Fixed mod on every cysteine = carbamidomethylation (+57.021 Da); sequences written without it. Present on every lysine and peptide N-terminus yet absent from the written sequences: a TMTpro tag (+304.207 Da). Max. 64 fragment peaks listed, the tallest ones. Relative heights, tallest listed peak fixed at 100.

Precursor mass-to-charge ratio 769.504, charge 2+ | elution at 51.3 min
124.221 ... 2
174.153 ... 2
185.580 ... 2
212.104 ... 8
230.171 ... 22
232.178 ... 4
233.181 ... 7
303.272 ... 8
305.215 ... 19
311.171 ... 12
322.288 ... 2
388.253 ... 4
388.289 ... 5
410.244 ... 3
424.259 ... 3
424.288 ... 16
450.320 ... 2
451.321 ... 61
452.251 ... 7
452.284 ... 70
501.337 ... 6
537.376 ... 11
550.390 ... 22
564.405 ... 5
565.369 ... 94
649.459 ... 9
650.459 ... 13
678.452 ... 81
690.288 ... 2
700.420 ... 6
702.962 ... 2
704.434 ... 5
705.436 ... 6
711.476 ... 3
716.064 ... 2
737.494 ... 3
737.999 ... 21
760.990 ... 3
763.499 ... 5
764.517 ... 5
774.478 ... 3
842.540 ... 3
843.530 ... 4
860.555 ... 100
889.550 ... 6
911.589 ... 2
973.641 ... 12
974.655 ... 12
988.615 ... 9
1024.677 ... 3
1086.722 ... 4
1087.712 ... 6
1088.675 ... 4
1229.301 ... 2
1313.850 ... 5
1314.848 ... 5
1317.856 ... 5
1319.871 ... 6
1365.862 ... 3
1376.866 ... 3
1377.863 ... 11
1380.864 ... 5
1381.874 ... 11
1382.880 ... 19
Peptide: FIIPNVVK - confident
Modified residues: only the fixed ones; Formula: C62[13C]14H126N12[15N]4O16; Calculated monoisotopic mass: 1536.9889 Da; Explained intensity: 70%; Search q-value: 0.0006; Protein: L-lactate dehydrogenase A chain (LDHA, P00338); Position in protein: 119-126; Protein's organism: Homo sapiens; Measured neutral mass: 1536.993 Da
Identified fragments:
| m/z | ion |
|---|---|
| 212.104 | internal PN |
| 305.215 | whole tag |
| 311.171 | internal PNV |
| 410.244 | internal PNVV |
| 424.259 | internal IPNV |
| 424.288 | a1 |
| 451.321 | y1 |
| 452.284 | b1 |
| 537.376 | a2 |
| 550.390 | y2 |
| 565.369 | b2 |
| 649.459 | y3 |
| 650.459 | a3 |
| 678.452 | b3 |
| 760.990 | parent-NH3++ |
| 763.499 | y4 |
| 843.530 | y5-NH3 |
| 860.555 | y5 |
| 889.550 | b5 |
| 973.641 | y6 |
| 988.615 | b6 |
| 1086.722 | y7 |

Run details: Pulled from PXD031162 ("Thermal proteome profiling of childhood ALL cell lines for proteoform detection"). Sample from Homo sapiens. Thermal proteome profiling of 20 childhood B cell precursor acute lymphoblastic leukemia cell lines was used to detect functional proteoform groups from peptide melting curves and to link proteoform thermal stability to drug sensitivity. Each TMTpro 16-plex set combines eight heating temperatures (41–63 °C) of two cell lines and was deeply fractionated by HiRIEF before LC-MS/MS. The sample: material: cells; health: childhood B cell precursor acute lymphoblastic leukemia; extract: soluble protein after heat treatment; fraction: 57. Digested with trypsin. Instrument = Q Exactive HF; fragmentation = HCD.